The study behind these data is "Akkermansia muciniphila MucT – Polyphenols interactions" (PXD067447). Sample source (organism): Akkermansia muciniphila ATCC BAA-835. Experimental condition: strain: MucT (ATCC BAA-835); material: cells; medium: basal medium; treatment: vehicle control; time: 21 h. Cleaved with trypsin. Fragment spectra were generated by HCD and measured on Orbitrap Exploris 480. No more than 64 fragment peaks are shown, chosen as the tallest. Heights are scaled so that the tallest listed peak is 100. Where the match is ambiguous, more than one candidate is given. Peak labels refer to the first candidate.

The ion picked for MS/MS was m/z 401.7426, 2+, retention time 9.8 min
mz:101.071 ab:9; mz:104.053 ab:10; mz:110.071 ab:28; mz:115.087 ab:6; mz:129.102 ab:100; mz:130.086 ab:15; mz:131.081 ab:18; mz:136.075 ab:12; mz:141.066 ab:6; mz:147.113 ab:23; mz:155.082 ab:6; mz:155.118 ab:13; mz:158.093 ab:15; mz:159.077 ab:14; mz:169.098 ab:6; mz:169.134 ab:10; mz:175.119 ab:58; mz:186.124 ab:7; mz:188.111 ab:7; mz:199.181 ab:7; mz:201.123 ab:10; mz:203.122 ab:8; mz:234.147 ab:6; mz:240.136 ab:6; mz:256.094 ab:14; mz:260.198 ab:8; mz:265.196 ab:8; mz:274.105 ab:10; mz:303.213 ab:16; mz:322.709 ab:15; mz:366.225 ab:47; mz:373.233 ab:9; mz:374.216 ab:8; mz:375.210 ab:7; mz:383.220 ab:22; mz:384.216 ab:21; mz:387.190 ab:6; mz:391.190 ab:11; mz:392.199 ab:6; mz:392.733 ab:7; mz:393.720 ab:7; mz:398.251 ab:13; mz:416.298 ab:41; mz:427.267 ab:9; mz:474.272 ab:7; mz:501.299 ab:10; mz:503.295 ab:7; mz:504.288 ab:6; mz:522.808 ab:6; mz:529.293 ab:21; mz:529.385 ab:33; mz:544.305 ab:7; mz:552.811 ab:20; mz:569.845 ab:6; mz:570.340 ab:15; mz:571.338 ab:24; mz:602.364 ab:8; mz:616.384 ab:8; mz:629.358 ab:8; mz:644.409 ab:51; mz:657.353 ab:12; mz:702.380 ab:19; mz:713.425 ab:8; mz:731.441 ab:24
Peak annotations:
175.119  y1 +R
303.213  y2 +K
416.298  y3 +L
529.385  y4 +I
265.196  y4^2
644.409  y5 +D
322.709  y5^2
731.441  y6 +S
366.225  y6^2
159.077  b2 +AS
274.105  b3 +D
387.190  b4 +I
158.093  y1-NH3
713.425  y6-H2O
141.066  b2-H2O
256.094  b3-H2O
131.081  a2
392.733  parent-H2O^2
Possible sequences:
#1 ASDILKR | 0.99
Modified residues: none
Elemental formula: C34H63N11O11
Mass error: -0.3 ppm
Protein: DUF58 domain-containing protein (Amuc_1780, B2UMP2)
Protein positions: 4-10
Organism: Akkermansia muciniphila
Measured neutral mass: 801.471 Da
Stretches of unproven order: none